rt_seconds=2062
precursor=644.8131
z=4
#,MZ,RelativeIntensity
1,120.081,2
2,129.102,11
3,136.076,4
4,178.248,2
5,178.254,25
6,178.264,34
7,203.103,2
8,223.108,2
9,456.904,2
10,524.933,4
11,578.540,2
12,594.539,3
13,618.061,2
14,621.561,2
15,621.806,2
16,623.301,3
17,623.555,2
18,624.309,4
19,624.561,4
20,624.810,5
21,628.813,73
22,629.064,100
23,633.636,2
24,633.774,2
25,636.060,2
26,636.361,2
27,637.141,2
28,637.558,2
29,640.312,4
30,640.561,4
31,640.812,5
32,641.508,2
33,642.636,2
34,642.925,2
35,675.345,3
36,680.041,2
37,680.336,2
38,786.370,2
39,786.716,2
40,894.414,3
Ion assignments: y2 +PS (203.10), y7 (675.35), b16-NH3++ (894.41), precursor-CH4SO++++ (628.81), precursor-H2O++++ (640.31), precursor-NH3++++ (640.56), imm F (120.08), imm Y (136.08), precursor-CH4SO++++ isotope (629.06), precursor-NH3++++ isotope (640.81)
Leading candidate: [Acetyl]-STRSVSSSSYRRM[Oxidation]FGGPGTASRPS 60%
Neutral mass: 2575.223 Da

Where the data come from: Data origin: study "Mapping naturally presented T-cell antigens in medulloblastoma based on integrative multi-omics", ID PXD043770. Organism: Homo sapiens. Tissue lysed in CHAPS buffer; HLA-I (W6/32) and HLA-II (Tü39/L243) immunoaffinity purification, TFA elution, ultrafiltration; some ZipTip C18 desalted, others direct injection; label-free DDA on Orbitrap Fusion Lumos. Sample details: material: brain tumor tissue; clinical group: medulloblastoma; extract: HLA class II immunoprecipitation (Tü39 and L243). The analysis was done without digesting the sample with a protease. Fragmentation: HCD; instrument: Orbitrap Fusion Lumos.